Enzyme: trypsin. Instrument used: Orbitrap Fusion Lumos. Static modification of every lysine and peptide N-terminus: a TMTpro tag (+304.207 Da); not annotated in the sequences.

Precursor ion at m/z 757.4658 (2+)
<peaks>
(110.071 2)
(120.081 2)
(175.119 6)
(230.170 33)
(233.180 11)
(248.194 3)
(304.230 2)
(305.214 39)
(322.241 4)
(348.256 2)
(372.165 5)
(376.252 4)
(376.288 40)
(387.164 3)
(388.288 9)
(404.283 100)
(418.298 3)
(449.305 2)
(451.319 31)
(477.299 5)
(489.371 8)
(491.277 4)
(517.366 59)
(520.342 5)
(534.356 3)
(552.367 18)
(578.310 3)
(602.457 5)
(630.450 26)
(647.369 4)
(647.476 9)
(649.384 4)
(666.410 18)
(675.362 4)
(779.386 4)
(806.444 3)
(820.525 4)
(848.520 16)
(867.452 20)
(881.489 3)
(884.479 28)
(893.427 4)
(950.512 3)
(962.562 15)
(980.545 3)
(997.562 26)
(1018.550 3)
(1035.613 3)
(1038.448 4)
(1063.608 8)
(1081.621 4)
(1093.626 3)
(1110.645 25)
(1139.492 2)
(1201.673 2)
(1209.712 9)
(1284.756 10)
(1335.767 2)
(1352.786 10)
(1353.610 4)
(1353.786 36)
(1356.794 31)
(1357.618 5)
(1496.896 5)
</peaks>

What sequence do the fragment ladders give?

The 2+ precursor at m/z 757.4658 corresponds to a neutral mass of 1512.917 Da.

For the y series, read from the C-terminus and start from water plus a proton (19.018):
y1 451.319: +432.301 = K(+304.21)
y2 552.367: +101.048 = T
y3 666.410: +114.043 = N
y ion 884.479: +218.069 = possibly A + M(+15.99), or M + S
y ion 997.562: +113.083 = L/I
y ion 1110.645: +113.083 = L/I
Last y -> MH+ (whole peptide): 403.28 = V with the terminal +304.21

b series, N-terminal end first, starting from the mass of a proton (1.007):
b1 404.283: +403.276 = V with the terminal +304.21
b2 517.366: +113.083 = L/I
b3 630.450: +113.084 = L/I
b ion 848.520: +218.070 = possibly A + M(+15.99), or M + S
b ion 962.562: +114.042 = N
b ion 1063.608: +101.046 = T
MH+ - H2O - last b ion: 432.31 = K(+304.21)

Putting the steps together: VLL[218.070 Da]NTK. This is not a full sequence. L = Leu or Ile.

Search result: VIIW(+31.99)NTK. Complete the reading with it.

- W(+31.99): calculated 218.069, observed 218.070
Total: 1512.916 Da calculated, 1512.917 Da from the precursor.

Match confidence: 90%
Fragment ions: 451.319: y1, 552.367: y2, 666.410: y3, 884.479: y4, 997.562: y5, 1110.645: y6, 404.283: b1, 517.366: b2, 630.450: b3, 848.520: b4, 962.562: b5, 1063.608: b6, 534.356: y2-H2O, 649.384: y3-NH3, 867.452: y4-NH3, 980.545: y5-NH3, 1093.626: y6-NH3, 376.288: a1, 489.371: a2, 602.457: a3, 820.525: a4, 1035.613: a6, 305.214: whole tag